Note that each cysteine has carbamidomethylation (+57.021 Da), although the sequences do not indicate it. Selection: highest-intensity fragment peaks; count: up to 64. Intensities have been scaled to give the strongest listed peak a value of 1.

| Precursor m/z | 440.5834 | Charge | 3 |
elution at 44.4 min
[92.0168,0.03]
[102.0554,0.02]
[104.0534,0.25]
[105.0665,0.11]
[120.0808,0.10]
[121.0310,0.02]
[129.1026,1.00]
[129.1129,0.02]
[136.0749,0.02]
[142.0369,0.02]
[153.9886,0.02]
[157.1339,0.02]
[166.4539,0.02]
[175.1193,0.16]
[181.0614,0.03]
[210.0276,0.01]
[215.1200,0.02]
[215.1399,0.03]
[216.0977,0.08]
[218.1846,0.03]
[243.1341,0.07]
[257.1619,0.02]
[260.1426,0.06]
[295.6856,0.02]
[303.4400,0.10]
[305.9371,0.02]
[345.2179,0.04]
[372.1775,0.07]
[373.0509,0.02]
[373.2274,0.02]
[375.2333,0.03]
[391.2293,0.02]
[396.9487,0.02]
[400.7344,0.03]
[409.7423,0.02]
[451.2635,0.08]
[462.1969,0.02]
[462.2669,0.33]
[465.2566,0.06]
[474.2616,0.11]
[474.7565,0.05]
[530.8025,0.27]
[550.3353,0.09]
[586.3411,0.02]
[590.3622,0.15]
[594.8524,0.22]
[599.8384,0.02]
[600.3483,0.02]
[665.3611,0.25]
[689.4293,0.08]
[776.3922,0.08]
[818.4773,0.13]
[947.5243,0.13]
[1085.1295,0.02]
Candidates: {"MKIEEVKSTVR": "99%"}
Formula: C56H102N16O18S; Mass error: +0.4 ppm; Cleavages seen: 9 of 10; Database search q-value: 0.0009; Neutral mass: 1318.728 Da; Order not shown by the fragments: T9-V10
Annotated peaks: 102.06 -> imm E | 104.05 -> imm M | 129.11 -> imm R | 175.12 -> y1 | 215.14 -> int. IE-CO | 243.13 -> int. IE | 257.16 -> y2-NH3 | 260.14 -> b2 | 295.69 -> y5 2+ | 345.22 -> y6 2+ | 372.18 -> int. IEE | 373.23 -> b3 | 375.23 -> y3 | 400.73 -> y7-H2O 2+ | 409.74 -> y7 2+ | 462.27 -> y4 | 465.26 -> y8-H2O 2+ | 474.26 -> y8 2+ | 530.80 -> y9 2+ | 586.34 -> y10-NH3 2+ | 590.36 -> y5 | 594.85 -> y10 2+ | 689.43 -> y6 | 818.48 -> y7 | 947.52 -> y8

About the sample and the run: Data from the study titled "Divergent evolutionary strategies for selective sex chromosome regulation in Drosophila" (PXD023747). Source species: Drosophila virilis. Conditions of this sample: treatment: FLAG-only control pull-down; extract: anti-FLAG affinity purification, on-bead tryptic digest. Enzymatic digestion was performed using trypsin. Precursors were fragmented using HCD; instrument: Q Exactive HF.